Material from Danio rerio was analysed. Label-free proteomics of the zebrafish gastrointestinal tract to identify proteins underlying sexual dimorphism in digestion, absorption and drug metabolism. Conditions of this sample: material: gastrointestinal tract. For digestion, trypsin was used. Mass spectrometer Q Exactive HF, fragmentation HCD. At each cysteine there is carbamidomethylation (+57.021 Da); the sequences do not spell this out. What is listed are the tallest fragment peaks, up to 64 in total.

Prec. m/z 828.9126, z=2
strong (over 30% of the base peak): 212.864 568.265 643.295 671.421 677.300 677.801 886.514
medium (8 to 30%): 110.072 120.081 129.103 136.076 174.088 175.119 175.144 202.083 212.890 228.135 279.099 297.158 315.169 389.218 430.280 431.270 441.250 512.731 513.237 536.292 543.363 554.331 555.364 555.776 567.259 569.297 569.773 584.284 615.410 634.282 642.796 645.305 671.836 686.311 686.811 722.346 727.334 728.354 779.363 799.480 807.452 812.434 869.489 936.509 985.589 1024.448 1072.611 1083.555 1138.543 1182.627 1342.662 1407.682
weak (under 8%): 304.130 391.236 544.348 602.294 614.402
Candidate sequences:
* NSICVFEHDIGRPL, high
Modifications: only the fixed ones | Molecular formula: C72H113N21O22S | Calculated mass: 1655.8090 Da | Error: +1.0 ppm | Share of listed intensity explained: 15% | Backbone bonds with an ion: 6 of 13 | Observed mass: 1655.811 Da
Fragment annotation:
555.36  y5
807.45  y7
1083.56  y9
1182.63  y10
1342.66  y11
671.84  y11++
202.08  b2
315.17  b3
297.16  b3-H2O
174.09  a2
110.07  immonium H
120.08  immonium F